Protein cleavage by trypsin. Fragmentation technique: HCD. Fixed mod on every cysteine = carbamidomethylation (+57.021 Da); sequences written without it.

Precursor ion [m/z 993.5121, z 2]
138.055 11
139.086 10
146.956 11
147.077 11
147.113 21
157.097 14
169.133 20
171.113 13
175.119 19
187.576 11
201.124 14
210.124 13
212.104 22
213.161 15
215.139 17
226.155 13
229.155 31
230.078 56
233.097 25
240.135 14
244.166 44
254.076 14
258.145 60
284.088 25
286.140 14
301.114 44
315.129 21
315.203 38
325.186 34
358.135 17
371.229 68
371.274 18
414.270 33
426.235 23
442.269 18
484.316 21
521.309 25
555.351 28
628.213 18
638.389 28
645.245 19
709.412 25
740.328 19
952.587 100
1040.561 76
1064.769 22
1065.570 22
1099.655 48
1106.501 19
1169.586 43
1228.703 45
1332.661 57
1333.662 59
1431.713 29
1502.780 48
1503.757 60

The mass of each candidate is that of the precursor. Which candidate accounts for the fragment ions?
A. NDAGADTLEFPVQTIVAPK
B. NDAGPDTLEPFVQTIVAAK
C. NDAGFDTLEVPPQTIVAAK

Answer: A, NDAGADTLEFPVQTIVAPK.

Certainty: 99%
Peak identities: 147.113 -> y1, 244.166 -> y2, 315.203 -> y3, 414.270 -> y4, 952.587 -> y9, 1099.655 -> y10, 1228.703 -> y11, 230.078 -> b2, 301.114 -> b3, 358.135 -> b4, 645.245 -> b7, 226.155 -> y2-H2O, 284.088 -> b3-NH3, 628.213 -> b7-NH3, 740.328 -> b8-H2O, 315.129 -> internal DAGA, 325.186 -> internal PVQ, 426.235 -> internal PVQT, 442.269 -> internal VQTI, 638.389 -> internal PVQTIV